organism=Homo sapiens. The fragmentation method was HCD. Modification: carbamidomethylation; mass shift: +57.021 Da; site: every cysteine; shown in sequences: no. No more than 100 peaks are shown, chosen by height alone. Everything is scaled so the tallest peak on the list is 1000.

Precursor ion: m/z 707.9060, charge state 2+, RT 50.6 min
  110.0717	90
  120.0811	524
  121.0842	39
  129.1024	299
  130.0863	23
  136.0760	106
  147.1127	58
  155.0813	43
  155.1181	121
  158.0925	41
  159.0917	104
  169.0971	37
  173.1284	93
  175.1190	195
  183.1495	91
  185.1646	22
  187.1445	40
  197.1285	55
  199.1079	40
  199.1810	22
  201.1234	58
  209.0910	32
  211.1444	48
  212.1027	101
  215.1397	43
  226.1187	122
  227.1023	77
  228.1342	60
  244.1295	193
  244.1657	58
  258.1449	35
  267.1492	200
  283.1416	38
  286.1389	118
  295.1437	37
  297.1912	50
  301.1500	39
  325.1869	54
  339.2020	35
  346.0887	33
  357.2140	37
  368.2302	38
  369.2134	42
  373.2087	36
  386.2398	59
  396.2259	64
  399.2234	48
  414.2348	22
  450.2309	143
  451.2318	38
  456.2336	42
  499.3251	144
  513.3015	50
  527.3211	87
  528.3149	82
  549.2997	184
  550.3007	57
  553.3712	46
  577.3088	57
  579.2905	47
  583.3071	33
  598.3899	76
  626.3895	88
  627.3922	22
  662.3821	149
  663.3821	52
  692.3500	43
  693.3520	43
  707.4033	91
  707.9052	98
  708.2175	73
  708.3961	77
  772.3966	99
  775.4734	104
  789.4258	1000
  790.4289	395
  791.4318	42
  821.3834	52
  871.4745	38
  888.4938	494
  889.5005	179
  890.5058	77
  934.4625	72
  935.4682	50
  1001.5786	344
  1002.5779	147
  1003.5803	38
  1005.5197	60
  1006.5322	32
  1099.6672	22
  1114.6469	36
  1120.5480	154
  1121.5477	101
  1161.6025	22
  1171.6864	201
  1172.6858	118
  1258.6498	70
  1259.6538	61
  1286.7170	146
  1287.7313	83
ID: KDGLIVPIFQER
How sure: confident
Theoretical neutral mass: 1413.7980 Da; Backbone bonds with an ion: 8 of 11; Precursor neutral mass: 1413.797 Da; Order taken from the database: P7-I8, F9-E11
Annotated peaks: 120.0811 = F immonium, 121.0842 = F immonium isotope, 158.0925 = y(1)-NH3, 175.1190 = y(1), 183.1495 = int(PI-CO), 197.1285 = int(VP), 211.1444 = int(PI), 226.1187 = b(2)-H2O, 227.1023 = b(2)-NH3, 244.1295 = b(2), 283.1416 = b(3)-H2O, 286.1389 = int(DGL), 301.1500 = b(3), 386.2398 = a(4), 396.2259 = b(4)-H2O, 399.2234 = int(DGLI), 414.2348 = b(4), 499.3251 = a(5), 527.3211 = b(5), 579.2905 = y(4), 598.3899 = a(6), 626.3895 = b(6), 627.3922 = b(6) isotope, 707.9052 = prec++, 772.3966 = y(6)-NH3, 789.4258 = y(6), 790.4289 = y(6) isotope, 791.4318 = y(6) 2nd isotope, 871.4745 = y(7)-NH3, 888.4938 = y(7), 889.5005 = y(7) isotope, 890.5058 = y(7) 2nd isotope, 1001.5786 = y(8), 1002.5779 = y(8) isotope, 1003.5803 = y(8) 2nd isotope, 1171.6864 = y(10), 1172.6858 = y(10) isotope, 1286.7170 = y(11), 1287.7313 = y(11) isotope